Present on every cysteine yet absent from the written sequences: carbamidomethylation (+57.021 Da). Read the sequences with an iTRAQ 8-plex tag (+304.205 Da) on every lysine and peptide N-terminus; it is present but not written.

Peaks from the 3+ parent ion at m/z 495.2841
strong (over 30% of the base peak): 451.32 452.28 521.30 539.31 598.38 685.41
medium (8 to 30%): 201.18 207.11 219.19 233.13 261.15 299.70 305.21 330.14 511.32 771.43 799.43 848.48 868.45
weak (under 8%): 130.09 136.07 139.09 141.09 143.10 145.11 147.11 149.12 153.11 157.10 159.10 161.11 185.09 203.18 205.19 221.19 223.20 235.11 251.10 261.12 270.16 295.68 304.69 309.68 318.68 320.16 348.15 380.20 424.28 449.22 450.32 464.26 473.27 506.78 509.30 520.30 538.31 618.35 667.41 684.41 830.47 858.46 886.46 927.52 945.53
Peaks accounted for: 451.32 -> y1, 598.38 -> y2, 299.70 -> y2²⁺, 685.41 -> y3, 848.48 -> y4, 945.53 -> y5, 473.27 -> y5²⁺, 452.28 -> b1, 539.31 -> b2, 799.43 -> b4, 886.46 -> b5, 667.41 -> y3-H2O, 830.47 -> y4-H2O, 927.52 -> y5-H2O, 464.26 -> y5-H2O²⁺, 521.30 -> b2-H2O, 618.35 -> b3-H2O, 868.45 -> b5-H2O, 424.28 -> a1, 511.32 -> a2, 771.43 -> a4, 858.46 -> a5, 157.10 -> internal SP-CO, 185.09 -> internal SP, 207.11 -> internal SF-CO, 233.13 -> internal PY-CO, 235.11 -> internal SF, 251.10 -> internal YS, 261.12 -> internal PY, 330.14 -> internal SPY-H2O, 348.15 -> internal SPY, 136.07 -> immonium Y, 305.21 -> intact tag
Matches:
1. FSPYSFK [0.99]
Formula: C58[13C]14H106N14[15N]2O17
Intensity explained: 80%
Backbone bonds with an ion: 6 of 6
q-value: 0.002
Taxon: Phaeodactylum tricornutum
Neutral mass: 1482.830 Da
Order not fixed by the main ion series: none

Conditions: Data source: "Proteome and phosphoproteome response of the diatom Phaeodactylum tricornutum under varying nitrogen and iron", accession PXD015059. Species of origin: Phaeodactylum tricornutum. Digestion enzyme: trypsin. What were the spectra measured on? LTQ Orbitrap Velos.